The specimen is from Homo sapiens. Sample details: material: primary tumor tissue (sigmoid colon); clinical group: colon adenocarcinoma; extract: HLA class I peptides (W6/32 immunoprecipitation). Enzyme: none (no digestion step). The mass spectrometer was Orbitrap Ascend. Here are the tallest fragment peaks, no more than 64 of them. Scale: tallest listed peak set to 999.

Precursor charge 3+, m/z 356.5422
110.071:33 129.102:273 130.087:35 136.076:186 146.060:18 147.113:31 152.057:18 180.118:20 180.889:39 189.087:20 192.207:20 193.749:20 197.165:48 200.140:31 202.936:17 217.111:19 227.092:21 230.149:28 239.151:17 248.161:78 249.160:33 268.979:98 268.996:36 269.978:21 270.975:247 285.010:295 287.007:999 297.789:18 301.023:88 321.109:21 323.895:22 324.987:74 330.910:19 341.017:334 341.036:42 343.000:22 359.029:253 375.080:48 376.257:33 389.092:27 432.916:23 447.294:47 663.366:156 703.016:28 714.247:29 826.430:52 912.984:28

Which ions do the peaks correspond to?
y1 = 147.113; y2 = 248.161; y3 = 376.257; y4 = 447.294; y6 = 663.366; y7 = 826.430; y1-H2O = 129.102; y1-NH3 = 130.087; y2-H2O = 230.149; y3-NH3^2 = 180.118; Imm-Y = 136.076

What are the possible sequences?
KLYSEAKTK
Reliability: 0.99